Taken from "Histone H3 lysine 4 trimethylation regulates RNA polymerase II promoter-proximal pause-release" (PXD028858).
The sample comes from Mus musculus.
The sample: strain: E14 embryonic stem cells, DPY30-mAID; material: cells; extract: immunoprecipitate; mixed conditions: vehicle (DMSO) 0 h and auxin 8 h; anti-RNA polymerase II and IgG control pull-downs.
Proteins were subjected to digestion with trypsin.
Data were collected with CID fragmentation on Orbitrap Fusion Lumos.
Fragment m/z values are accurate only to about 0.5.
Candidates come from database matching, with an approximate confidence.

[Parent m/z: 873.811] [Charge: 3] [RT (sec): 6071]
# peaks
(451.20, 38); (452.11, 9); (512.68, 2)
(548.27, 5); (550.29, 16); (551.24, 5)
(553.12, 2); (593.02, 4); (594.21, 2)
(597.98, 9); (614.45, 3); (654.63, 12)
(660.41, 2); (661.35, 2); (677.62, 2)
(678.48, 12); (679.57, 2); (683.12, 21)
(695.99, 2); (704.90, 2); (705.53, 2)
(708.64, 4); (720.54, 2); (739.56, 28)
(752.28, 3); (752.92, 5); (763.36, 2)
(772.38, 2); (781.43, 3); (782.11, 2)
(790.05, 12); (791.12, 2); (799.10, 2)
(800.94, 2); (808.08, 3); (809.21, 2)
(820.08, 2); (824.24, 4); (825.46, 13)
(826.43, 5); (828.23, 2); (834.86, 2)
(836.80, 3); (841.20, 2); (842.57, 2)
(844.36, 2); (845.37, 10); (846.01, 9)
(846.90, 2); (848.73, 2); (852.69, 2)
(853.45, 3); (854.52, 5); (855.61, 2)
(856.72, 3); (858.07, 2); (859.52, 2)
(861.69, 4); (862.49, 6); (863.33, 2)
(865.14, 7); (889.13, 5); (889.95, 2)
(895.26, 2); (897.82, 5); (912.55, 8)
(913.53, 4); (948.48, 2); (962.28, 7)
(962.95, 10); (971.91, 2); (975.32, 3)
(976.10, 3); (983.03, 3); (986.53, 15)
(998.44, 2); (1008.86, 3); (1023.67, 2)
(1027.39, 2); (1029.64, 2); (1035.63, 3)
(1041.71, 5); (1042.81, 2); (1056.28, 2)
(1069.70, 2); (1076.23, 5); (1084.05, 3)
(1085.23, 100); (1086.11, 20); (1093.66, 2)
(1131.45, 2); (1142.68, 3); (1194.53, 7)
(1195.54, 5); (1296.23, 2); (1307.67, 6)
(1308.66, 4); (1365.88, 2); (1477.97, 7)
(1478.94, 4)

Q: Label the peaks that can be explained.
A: 451.20 -> y1 | 452.11 -> y1 iso1 | 550.29 -> y2 | 551.24 -> y2 iso1 | 597.98 -> b9 2+ | 654.63 -> b10 2+ | 678.48 -> y3 | 679.57 -> y3 iso1 | 683.12 -> b11 2+ | 705.53 -> b4 | 739.56 -> b12 2+ | 825.46 -> y4 | 826.43 -> y4 iso1 | 845.37 -> b14-H2O 2+ | 912.55 -> y5 | 913.53 -> y5 iso1 | 962.95 -> b16-H2O 2+ or b16-NH3 2+ | 1041.71 -> y6 | 1042.81 -> y6 iso1 | 1085.23 -> b18 2+ | 1142.68 -> y7 | 1194.53 -> b9 | 1195.54 -> b9 iso1 | 1307.67 -> b10 | 1308.66 -> b10 iso1

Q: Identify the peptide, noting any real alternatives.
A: [TMTpro]-EGTIGDM[Oxidation]AVLGITESFQVK[TMTpro] 0.99

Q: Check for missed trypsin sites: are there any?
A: None.

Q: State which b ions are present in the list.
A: b4, b9, b10, b11, b12 and b18.

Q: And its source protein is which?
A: T-complex protein 1 subunit beta (Cct2, P80314), residues 482 to 500.

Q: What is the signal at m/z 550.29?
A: m/z 550.29 is assigned as y2, that is, the last 2 residues (VK), charge 1+.